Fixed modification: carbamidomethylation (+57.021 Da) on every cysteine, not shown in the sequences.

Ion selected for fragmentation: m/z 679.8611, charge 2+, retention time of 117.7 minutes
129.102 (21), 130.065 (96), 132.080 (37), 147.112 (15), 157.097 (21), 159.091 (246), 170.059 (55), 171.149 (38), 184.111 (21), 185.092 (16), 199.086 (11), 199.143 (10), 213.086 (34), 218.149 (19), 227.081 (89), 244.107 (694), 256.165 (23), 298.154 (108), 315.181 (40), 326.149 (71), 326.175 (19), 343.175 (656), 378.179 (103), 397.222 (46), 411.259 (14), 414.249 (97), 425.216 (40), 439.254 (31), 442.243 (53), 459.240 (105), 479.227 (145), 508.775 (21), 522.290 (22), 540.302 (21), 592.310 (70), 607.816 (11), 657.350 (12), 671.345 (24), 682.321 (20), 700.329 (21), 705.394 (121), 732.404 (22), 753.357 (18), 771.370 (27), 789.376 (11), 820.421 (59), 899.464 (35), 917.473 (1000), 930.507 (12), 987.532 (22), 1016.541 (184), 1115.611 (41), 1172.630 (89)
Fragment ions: 147.11 -> y1 +K, 218.15 -> y2 +A, 378.18 -> y3 +C, 479.23 -> y4 +T, 592.31 -> y5 +L, 705.39 -> y6 +L, 820.42 -> y7 +D, 917.47 -> y8 +P, 459.24 -> y8(2+), 1016.54 -> y9 +V, 508.78 -> y9(2+), 1115.61 -> y10 +V, 1172.63 -> y11 +G, 244.11 -> b2 +WG, 343.18 -> b3 +V, 442.24 -> b4 +V, 129.10 -> y1-H2O, 899.46 -> y8-H2O, 315.18 -> a3, 414.25 -> a4, 671.35 -> p-NH3(2+), 157.10 -> internal-GV, 171.15 -> internal-VV-CO, 185.09 -> internal-PD-CO, 199.14 -> internal-VV, 213.09 -> internal-PD, 256.17 -> internal-GVV, 439.25 -> internal-PDLL, 540.30 -> internal-PDLLT, 700.33 -> internal-PDLLTC, 159.09 -> W immonium
Proposed peptide: WGVVPDLLTCAK, probability 0.99
Mods: only the fixed ones
Calculated monoisotopic mass: 1357.7064 Da
Backbone bonds with an ion: 11 of 11
Protein: Probable pyridoxal-dependent aminotransferase (PA5313, Q9HTP1)
Neutral mass: 1357.708 Da
Order not fixed by the main ion series: none

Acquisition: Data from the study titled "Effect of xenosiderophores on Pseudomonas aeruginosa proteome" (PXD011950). Sampled organism(s): Pseudomonas aeruginosa PAO1. The peptides result from digestion with trypsin. For these measurements the instrument was Q Exactive.